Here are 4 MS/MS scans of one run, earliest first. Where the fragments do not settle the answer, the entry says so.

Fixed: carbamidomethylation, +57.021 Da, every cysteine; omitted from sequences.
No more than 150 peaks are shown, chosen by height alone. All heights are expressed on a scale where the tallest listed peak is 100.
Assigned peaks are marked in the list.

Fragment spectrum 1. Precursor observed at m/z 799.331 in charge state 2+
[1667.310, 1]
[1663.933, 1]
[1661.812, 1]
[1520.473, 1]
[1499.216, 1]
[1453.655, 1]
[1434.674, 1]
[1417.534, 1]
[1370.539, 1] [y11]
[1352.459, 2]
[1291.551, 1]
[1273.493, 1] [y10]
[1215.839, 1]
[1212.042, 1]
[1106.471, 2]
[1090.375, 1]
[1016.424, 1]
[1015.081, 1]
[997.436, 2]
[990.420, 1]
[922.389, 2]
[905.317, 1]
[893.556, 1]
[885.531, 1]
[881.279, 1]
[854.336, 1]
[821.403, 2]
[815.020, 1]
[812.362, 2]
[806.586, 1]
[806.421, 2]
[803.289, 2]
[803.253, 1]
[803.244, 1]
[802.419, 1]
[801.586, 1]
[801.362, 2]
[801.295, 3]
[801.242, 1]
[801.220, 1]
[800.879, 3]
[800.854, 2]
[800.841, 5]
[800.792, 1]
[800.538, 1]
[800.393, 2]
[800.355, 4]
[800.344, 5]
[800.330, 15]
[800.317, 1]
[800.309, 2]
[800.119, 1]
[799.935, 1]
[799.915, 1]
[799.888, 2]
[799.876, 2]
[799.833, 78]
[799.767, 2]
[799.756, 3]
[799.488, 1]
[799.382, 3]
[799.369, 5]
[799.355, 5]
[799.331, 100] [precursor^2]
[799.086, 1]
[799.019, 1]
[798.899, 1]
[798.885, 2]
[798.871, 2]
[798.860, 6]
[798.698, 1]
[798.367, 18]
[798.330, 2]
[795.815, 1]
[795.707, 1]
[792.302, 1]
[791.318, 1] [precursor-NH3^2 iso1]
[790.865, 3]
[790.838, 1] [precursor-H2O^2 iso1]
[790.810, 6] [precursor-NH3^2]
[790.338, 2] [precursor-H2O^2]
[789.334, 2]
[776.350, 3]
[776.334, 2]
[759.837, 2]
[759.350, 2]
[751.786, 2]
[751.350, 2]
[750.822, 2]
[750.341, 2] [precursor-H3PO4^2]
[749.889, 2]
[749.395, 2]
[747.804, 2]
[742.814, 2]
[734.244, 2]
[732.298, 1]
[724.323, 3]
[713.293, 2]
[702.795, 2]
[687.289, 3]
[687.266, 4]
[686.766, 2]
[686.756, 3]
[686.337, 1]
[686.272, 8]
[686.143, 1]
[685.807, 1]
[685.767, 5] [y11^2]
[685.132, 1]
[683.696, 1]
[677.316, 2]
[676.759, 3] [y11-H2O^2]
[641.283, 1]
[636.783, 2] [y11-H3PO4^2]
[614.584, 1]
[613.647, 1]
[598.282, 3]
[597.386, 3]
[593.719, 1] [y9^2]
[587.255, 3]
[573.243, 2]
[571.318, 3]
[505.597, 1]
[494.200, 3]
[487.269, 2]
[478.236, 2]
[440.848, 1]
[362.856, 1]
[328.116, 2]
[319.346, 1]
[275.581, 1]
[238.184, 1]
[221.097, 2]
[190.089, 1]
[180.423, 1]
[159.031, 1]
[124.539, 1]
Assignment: NLPSGYGY[Phospho]RPAS[Phospho]R
Confidence: toss-up
Lower-ranked matches: NLPSGY[Phospho]GYRPAS[Phospho]R, long shot; NLPS[Phospho]GY[Phospho]GYRPASR, long shot

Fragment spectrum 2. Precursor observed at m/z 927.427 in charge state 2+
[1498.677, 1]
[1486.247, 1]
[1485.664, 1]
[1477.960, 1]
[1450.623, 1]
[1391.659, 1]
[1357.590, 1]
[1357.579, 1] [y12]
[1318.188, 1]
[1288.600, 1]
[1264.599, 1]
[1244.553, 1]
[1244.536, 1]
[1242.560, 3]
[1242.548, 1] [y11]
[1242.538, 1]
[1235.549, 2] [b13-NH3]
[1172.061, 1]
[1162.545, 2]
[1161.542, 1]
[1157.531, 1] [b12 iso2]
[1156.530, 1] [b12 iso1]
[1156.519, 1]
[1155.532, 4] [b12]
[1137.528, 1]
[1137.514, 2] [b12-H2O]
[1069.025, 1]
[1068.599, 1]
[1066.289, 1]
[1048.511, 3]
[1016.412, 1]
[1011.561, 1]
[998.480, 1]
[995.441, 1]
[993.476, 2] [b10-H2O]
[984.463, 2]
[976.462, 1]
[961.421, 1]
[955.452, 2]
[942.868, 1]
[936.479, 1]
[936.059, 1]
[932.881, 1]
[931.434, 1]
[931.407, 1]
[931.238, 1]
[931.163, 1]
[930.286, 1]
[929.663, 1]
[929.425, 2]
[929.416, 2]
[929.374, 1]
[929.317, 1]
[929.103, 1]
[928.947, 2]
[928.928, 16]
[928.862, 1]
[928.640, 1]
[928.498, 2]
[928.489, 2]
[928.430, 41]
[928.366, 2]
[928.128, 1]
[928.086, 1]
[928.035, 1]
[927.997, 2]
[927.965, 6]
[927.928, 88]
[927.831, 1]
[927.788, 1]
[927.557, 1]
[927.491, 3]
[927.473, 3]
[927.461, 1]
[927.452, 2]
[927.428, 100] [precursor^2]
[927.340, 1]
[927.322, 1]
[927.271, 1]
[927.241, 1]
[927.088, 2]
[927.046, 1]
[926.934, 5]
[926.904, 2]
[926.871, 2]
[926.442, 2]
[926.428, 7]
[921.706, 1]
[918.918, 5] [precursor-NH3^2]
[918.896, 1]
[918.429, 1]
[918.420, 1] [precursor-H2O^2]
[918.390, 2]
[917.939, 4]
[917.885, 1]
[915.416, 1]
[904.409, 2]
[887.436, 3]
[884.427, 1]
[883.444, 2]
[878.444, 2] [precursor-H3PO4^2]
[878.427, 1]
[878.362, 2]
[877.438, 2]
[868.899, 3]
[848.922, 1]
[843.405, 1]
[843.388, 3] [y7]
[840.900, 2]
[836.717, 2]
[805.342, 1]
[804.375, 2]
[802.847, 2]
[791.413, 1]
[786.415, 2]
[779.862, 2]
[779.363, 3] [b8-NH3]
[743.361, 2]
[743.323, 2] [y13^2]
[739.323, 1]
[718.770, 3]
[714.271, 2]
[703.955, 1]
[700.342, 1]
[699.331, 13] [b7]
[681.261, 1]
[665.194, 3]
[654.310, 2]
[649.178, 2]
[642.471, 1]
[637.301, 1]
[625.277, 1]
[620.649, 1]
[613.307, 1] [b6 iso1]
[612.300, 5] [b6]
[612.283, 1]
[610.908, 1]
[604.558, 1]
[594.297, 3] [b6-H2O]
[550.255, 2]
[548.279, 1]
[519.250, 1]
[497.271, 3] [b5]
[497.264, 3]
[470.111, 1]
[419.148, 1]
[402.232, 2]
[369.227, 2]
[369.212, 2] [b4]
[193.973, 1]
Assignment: SPLAQDSPSQGSPALY[Phospho]R
Confidence: likely
Lower-ranked matches: SPLAQDSPSQGS[Phospho]PALYR, long shot

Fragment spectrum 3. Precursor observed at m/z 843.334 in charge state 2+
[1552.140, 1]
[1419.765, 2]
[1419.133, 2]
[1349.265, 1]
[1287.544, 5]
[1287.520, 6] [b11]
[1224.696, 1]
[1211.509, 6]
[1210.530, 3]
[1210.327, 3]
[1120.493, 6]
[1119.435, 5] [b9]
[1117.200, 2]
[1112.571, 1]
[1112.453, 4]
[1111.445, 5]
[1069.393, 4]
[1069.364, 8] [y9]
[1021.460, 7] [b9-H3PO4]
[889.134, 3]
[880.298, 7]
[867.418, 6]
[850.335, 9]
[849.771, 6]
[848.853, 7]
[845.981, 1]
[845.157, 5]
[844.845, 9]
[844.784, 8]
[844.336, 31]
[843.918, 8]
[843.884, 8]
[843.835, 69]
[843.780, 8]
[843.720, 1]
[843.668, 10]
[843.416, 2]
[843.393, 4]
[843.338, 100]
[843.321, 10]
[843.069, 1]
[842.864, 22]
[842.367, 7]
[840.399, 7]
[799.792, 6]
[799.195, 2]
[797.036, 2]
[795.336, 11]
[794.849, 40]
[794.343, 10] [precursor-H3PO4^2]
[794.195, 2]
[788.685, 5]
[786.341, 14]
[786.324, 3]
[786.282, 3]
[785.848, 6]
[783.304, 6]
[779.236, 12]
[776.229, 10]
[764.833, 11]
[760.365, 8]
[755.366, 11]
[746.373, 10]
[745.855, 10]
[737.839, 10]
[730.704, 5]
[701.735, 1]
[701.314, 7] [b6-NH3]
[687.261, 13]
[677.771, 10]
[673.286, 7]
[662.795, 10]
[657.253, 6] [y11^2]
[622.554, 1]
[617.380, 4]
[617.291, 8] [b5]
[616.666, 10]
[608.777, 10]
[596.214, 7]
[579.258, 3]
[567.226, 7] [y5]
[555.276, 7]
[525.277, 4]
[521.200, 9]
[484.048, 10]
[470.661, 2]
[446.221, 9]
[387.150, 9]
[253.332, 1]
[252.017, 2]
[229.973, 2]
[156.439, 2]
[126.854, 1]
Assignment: DKEPFTFSS[Phospho]PAS[Phospho]GR
Confidence: likely
Lower-ranked matches: DKEPFTFS[Phospho]SPAS[Phospho]GR, long shot; DKEPFT[Phospho]FSSPAS[Phospho]GR, long shot

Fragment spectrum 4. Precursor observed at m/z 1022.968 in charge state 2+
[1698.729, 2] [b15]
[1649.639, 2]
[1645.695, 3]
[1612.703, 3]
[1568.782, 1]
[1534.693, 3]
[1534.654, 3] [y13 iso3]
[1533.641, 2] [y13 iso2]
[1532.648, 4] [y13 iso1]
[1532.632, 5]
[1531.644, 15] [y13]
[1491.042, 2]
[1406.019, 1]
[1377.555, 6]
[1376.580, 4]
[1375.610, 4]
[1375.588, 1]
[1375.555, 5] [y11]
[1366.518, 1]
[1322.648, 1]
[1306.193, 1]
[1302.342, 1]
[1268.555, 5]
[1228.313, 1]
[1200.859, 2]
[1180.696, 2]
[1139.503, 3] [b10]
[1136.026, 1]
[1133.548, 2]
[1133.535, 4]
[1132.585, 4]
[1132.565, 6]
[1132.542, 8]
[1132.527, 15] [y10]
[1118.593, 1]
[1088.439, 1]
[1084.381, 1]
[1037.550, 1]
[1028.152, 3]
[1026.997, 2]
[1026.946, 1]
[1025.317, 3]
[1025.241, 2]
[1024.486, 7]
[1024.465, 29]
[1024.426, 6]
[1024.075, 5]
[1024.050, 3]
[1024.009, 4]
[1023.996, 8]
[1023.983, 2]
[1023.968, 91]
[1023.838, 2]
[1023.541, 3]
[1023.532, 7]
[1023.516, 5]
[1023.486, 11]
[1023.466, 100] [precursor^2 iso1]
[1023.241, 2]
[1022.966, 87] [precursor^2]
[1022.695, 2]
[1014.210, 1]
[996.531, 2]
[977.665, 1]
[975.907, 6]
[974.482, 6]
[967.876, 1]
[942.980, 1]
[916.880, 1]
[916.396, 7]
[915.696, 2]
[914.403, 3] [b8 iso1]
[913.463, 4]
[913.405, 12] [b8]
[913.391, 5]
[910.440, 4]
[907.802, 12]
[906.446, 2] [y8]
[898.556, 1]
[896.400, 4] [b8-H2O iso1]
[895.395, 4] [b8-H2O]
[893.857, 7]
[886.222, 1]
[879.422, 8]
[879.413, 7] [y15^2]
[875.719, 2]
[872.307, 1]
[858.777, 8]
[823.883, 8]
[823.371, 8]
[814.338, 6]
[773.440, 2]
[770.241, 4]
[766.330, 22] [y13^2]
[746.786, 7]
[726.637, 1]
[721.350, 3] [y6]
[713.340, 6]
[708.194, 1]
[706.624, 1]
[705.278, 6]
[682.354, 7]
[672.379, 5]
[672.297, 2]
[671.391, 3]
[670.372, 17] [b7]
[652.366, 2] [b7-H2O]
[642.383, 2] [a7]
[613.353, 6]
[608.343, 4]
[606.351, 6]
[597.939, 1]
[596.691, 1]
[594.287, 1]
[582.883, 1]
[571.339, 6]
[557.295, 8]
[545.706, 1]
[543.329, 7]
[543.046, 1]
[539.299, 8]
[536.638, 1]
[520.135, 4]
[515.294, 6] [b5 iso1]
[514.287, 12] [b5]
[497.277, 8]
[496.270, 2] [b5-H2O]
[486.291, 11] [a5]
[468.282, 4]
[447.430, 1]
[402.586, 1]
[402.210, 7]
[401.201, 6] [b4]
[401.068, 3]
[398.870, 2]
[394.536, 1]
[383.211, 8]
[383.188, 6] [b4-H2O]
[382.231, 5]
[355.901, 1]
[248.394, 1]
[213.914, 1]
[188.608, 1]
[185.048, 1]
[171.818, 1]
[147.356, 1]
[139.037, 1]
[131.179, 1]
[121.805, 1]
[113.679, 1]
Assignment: AESLIGVY[Phospho]PEQGDCVISK
Confidence: very likely

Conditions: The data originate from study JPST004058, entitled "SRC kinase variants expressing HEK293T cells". The sample was sourced from Homo sapiens. The sample: strain: HEK293T; material: cell lysate; extract: TiO2 phosphopeptide enrichment. Digest: trypsin.